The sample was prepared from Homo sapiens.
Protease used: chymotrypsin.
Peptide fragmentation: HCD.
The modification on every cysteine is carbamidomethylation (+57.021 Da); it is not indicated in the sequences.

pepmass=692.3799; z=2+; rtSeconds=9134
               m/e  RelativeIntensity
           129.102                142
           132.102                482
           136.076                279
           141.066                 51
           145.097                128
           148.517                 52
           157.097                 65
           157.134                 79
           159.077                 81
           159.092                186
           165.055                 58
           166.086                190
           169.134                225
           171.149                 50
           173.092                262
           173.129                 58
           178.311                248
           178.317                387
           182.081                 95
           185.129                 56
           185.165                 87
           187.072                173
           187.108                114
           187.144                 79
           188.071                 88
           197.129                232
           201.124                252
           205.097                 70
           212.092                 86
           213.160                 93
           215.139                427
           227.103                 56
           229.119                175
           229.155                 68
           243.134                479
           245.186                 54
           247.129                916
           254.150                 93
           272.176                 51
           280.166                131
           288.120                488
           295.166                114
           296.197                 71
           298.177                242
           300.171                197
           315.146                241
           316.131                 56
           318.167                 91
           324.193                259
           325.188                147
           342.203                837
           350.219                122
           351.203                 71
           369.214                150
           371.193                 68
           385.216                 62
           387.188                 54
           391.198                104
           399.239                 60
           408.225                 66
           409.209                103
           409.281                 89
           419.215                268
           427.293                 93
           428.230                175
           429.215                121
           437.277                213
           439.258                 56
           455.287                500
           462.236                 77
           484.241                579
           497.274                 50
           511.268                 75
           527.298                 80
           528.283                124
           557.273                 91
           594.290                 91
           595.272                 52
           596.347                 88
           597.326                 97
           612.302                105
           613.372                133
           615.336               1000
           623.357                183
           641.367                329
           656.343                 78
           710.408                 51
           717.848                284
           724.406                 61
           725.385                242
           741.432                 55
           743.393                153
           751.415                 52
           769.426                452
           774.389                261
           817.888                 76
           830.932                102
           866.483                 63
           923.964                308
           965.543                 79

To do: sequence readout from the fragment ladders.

With a charge of 2+, the precursor at m/z 692.3799 amounts to 1382.745 Da as a neutral molecule.

Series: y; read from: C-terminus; start: water plus a proton (19.018):
y1 132.102: +113.084 = L/I
y2 247.129: +115.027 = D
y3 318.167: +71.038 = A
y4 419.215: +101.048 = T
y6 615.336: +196.121 = a gap, perhaps P + V
y7 743.393: +128.057 = Q
Difference between MH+ and the last y ion: 640.36 = residues left unassigned

b series (read from the N-terminus; start 1.007, a proton):
b2 243.134: +242.127 = a gap, perhaps E + L/I, or K + N
b3 342.203: +99.069 = V
b4 455.287: +113.084 = L/I
b5 641.367: +186.080 = W
b6 769.426: +128.059 = Q
b7 866.483: +97.057 = P
b8 965.543: +99.060 = V

That gives {242.127}VLWQPVTADL; these steps do not settle the rest. Each L may be isoleucine.

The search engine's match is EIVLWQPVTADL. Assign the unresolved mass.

EI accounts for the 242.127 gap (calc. 242.127).
Total: 1382.745 Da calculated, 1382.745 Da from the precursor.

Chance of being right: 99%
Peaks accounted for: y6 = 615.336 | y2 = 247.129 | b3 = 342.203 | internal-PVTAD = 484.241 | b4 = 455.287 | internal-TAD = 288.120 | y1 = 132.102 | b2 = 243.134 | b6 = 769.426 | a2 = 215.139 | b5 = 641.367 | y4 = 419.215 | internal-TA = 173.092 | b3-18 = 324.193 | internal-VT = 201.124 | y7-18 = 725.385 | internal-PVT = 298.177 | internal-WQ = 315.146 | internal-PV = 197.129 | internal-PV-28 = 169.134 | b4-18 = 437.277 | internal-LW = 300.171 | Imm-W = 159.092 | b5-18 = 623.357 | y2-18 = 229.119 | internal-LWQ = 428.230 | internal-AD = 187.072 | y7 = 743.393 | internal-PVTA = 369.214 | internal-QPV = 325.188 | a5 = 613.372 | internal-PVT-18 = 280.166 | internal-TA-28 = 145.097 | y6-18 = 597.326 | internal-IV = 213.160 | a4 = 427.293 | y3 = 318.167 | internal-IV-28 = 185.165 | internal-AD-28 = 159.077 | internal-VLWQ = 527.298 | b8 = 965.543 | internal-WQPV = 511.268 | b7 = 866.483 | internal-VLW = 399.239 | internal-VT-28 = 173.129 | a6 = 741.432 | internal-VTAD = 387.188 | b6-18 = 751.415 | internal-LW-28 = 272.176